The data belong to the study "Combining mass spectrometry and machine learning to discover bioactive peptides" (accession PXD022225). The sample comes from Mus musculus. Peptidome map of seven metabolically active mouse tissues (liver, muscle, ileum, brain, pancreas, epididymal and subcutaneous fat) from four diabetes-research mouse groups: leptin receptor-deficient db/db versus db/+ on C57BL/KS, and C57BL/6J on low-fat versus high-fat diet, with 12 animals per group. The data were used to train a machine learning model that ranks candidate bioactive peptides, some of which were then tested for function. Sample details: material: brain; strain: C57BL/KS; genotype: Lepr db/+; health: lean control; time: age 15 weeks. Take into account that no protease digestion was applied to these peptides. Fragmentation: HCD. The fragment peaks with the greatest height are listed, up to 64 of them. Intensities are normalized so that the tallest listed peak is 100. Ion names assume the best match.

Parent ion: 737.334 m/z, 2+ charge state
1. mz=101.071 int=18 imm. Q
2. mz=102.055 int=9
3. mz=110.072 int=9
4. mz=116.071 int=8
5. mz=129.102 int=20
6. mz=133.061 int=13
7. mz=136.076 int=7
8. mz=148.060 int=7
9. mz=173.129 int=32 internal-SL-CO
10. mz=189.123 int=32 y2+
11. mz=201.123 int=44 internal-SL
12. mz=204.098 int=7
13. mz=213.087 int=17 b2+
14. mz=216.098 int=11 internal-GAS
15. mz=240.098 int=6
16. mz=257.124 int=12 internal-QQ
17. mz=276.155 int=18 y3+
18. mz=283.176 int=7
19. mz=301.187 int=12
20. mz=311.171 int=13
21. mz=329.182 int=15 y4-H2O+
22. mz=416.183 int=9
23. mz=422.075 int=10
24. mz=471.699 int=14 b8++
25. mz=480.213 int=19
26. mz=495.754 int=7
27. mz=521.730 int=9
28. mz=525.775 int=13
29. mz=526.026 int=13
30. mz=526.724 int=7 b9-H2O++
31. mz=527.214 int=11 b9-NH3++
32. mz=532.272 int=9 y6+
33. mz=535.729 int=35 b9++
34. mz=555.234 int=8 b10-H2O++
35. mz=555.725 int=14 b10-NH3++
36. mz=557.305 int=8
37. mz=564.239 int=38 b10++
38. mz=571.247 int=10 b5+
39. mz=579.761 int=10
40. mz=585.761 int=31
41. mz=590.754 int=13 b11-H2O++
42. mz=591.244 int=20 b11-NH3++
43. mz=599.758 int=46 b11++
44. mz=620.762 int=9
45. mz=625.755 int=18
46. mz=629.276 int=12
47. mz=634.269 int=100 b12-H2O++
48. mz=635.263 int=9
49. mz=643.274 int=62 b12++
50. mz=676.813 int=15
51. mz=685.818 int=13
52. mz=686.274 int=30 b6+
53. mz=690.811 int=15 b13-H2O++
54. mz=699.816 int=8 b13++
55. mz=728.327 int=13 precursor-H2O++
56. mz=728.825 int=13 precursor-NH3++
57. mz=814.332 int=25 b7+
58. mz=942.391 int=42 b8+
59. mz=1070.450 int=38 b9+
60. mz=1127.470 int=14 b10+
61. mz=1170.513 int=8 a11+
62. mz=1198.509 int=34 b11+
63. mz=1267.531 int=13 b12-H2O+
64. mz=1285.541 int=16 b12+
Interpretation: PDSRDDQQQGASLG
Probability: 99%
Competing matches: -
Share of listed intensity explained: 73%; Backbone bonds with an ion: 10 of 13; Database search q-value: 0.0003; Protein: Long-chain-fatty-acid--CoA ligase ACSBG1 (Acsbg1, Q99PU5); Protein positions: 19-32; Taxon: Mus musculus